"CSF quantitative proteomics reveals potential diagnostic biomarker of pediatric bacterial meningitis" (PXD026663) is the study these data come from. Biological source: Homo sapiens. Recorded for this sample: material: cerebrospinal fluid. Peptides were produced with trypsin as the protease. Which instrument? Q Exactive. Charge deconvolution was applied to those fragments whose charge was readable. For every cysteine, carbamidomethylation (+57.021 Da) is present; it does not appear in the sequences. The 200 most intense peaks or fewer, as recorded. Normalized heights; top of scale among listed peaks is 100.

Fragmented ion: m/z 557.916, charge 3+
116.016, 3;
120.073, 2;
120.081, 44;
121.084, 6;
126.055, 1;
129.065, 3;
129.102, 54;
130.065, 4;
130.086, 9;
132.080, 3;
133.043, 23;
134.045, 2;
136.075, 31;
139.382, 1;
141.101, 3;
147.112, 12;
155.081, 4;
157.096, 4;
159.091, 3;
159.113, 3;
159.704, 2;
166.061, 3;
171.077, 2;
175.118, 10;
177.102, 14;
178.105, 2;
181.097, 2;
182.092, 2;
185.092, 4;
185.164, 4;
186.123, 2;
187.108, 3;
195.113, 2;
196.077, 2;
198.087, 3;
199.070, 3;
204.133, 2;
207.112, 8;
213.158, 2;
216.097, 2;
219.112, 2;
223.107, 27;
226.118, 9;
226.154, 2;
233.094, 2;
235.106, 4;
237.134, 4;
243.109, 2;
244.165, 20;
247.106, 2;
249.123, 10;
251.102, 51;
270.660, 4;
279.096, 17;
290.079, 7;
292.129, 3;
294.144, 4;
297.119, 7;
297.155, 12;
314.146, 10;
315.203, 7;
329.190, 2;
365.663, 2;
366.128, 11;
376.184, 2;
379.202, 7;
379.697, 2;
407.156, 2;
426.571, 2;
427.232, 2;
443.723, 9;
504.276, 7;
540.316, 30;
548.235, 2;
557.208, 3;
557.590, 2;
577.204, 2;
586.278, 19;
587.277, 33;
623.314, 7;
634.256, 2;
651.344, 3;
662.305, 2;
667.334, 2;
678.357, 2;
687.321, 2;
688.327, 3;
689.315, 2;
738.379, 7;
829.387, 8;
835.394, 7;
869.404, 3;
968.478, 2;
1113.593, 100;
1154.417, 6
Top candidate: SYDYQSVCEPGAAPK (near certain, 99%)
Molecular formula: C72H106N18O26S
Calculated monoisotopic mass: 1670.7246 Da
Matched intensity: 40%
Organism: Homo sapiens
Precursor neutral mass: 1670.726 Da
Identified fragments:
y1: 147.112
y2: 244.165
y3: 315.203
y6: 540.316
y6++: 270.660
y8: 829.387
b2: 251.102
b3: 366.128
y1-H2O: 129.102
y1-NH3: 130.086
y2-H2O: 226.154
y7-H2O: 651.344
b2-H2O: 233.094
a2: 223.107
internal PGA: 226.118
internal PGAA: 297.155
internal DYQ: 407.156
imm C(cam): 133.043
imm Y: 136.075
imm C(cam) iso1: 134.045